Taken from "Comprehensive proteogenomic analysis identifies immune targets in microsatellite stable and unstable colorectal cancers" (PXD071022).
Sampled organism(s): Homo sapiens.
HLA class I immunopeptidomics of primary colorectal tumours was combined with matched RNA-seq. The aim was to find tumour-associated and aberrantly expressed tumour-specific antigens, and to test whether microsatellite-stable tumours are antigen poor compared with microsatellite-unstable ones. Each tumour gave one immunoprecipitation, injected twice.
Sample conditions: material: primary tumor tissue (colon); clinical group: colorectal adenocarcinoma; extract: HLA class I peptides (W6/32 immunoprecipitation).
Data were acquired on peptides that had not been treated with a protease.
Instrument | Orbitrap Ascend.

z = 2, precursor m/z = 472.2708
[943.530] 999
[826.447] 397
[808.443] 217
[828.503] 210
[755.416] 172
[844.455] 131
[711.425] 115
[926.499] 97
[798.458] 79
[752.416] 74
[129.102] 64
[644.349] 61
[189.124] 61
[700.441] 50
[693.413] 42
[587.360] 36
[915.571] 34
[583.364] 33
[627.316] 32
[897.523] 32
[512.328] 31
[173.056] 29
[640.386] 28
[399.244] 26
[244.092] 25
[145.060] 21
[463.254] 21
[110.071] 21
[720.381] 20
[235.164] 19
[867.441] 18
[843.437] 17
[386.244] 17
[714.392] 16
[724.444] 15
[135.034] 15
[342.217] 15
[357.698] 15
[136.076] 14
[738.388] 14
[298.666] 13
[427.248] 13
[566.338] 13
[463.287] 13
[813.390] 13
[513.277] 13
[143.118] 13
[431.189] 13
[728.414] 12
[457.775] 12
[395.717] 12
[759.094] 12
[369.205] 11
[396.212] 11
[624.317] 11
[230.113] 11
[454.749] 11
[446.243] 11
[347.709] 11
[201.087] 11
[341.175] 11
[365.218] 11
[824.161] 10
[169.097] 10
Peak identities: 943.530 is p, 826.447 is b8, 808.443 is b8-18, 828.503 is y8, 755.416 is b7, 798.458 is a8, 189.124 is y2, 700.441 is y6, 587.360 is y5, 627.316 is b6, 512.328 is int LRNK, 173.056 is b2, 399.244 is int RNK, 244.092 is b3, 145.060 is a2, 386.244 is y7^2, 342.217 is y6-17^2, 738.388 is b7-17, 513.277 is b5, 369.205 is b7-18^2
Top candidate: DGALRNKAV (prob. 99%)
Mods: none; Theoretical neutral mass: 942.5247 Da; Precursor mass error: +2.5 ppm; Protein match: Arpin (ARPIN, Q7Z6K5); Neutral mass: 942.527 Da; Residues whose order the peaks leave open: none